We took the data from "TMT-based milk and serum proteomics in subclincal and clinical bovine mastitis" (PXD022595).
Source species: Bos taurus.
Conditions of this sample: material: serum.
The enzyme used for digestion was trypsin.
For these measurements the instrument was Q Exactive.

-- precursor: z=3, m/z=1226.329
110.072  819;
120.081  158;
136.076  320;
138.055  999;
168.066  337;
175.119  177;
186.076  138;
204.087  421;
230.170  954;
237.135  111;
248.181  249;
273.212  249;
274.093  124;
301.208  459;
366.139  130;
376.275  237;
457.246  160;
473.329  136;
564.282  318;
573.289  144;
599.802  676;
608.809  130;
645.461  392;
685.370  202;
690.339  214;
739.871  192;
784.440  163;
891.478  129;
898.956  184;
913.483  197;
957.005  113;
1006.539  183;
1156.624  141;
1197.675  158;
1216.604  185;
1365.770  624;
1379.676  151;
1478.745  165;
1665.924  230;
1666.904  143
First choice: [TMT6plex]-APSAEVEMTAYVILAHVTAQPAPNPEDLK[TMT6plex]R, probable, 90%
Formula: C158[13C]8H268N40[15N]2O49S | Share of listed intensity explained: 52% | Bond coverage: 13 of 29 | Protein's organism: Bos taurus | Residues whose order the peaks leave open: P2-E5, M8-A10, I13-H16, T18-Q20, P21-A22, P23-D27, L28-K29
Marked peaks:
110.072  819 "Imm-H";
120.081  158 "?";
136.076  320 "Imm-Y";
138.055  999 "?";
168.066  337 "?";
175.119  177 "y1";
186.076  138 "?";
204.087  421 "?";
230.170  954 "whole tag";
237.135  111 "int HV";
248.181  249 "?";
273.212  249 "a1";
274.093  124 "?";
301.208  459 "b1";
366.139  130 "?";
376.275  237 "?";
457.246  160 "?";
473.329  136 "?";
564.282  318 "?";
573.289  144 "?";
599.802  676 "?";
608.809  130 "?";
645.461  392 "y3";
685.370  202 "b5";
690.339  214 "?";
739.871  192 "?";
784.440  163 "b6";
891.478  129 "?";
898.956  184 "?";
913.483  197 "b7";
957.005  113 "b16^2";
1006.539  183 "b17^2";
1156.624  141 "?";
1197.675  158 "y8";
1216.604  185 "b10";
1365.770  624 "y10";
1379.676  151 "b11";
1478.745  165 "b12";
1665.924  230 "y13";
1666.904  143 "?"